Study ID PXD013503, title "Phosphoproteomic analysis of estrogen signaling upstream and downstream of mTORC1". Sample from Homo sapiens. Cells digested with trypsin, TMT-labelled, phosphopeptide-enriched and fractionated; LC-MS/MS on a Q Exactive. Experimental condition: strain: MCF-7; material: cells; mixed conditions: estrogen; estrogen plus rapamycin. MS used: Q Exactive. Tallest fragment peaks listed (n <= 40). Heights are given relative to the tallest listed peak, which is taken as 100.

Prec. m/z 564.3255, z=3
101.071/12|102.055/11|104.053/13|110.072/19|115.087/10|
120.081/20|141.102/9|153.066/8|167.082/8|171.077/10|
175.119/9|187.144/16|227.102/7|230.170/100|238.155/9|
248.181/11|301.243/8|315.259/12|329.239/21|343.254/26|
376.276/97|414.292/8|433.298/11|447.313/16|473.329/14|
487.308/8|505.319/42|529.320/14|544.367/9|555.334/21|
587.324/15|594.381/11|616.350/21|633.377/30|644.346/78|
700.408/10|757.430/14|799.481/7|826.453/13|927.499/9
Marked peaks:
376.28	y1 +K(+229.16)
505.32	y2 +E
633.38	y3 +Q
343.25	b1 +(+229.16)-L
414.29	b2 +A
529.32	b3 +D
644.35	b4 +D
757.43	b5 +L
487.31	y2-H2O
616.35	y3-NH3
826.45	b6-H2O
927.50	b7-H2O
315.26	a1
101.07	imm Q
102.06	imm E
230.17	whole tag
Proposed peptide: (+229.16)-LADDLSTLQEK(+229.16), 0.99
Mods: a TMT 6/10/11-plex tag on the N-terminus and a TMT 6/10/11-plex tag on K11 | Molecular formula: C68[13C]8H129N15[15N]2O25 | Calculated mass: 1689.9555 Da | Explained intensity: 63% | Taxon: Homo sapiens | Observed mass: 1689.955 Da